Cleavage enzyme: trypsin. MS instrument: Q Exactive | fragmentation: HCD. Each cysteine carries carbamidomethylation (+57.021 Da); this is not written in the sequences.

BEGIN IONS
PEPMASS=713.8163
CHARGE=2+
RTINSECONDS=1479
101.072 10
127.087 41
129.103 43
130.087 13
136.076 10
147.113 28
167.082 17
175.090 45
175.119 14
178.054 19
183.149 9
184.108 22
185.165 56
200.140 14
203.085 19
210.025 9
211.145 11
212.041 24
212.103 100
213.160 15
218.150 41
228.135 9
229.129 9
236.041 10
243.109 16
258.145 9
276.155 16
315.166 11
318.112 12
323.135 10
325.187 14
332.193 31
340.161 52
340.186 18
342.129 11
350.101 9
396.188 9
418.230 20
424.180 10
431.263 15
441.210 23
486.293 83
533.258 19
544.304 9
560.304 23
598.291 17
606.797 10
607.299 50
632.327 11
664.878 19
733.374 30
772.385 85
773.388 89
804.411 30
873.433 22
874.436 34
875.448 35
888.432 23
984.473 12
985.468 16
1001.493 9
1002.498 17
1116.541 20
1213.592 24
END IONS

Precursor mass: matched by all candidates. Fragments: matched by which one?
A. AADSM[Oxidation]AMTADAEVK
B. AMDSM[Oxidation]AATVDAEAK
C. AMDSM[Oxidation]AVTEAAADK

B; AMDSM[Oxidation]AATVDAEAK.

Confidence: very strong
Fragment assignments: 129.103 -> y1-H2O | 130.087 -> y1-NH3 | 147.113 -> y1 | 175.090 -> a2 | 200.140 -> y2-H2O | 203.085 -> b2 | 218.150 -> y2 | 318.112 -> b3 | 418.230 -> y4 | 533.258 -> y5 | 632.327 -> y6 | 733.374 -> y7 | 804.411 -> y8 | 875.448 -> y9
Probably co-isolated: IVPNQTPDEVNAK [z=2] - 213.160 -> b2 | 332.193 -> y3 | 431.263 -> y4 | 560.304 -> y5 | 772.385 -> y7 | 873.433 -> y8 | 1001.493 -> y9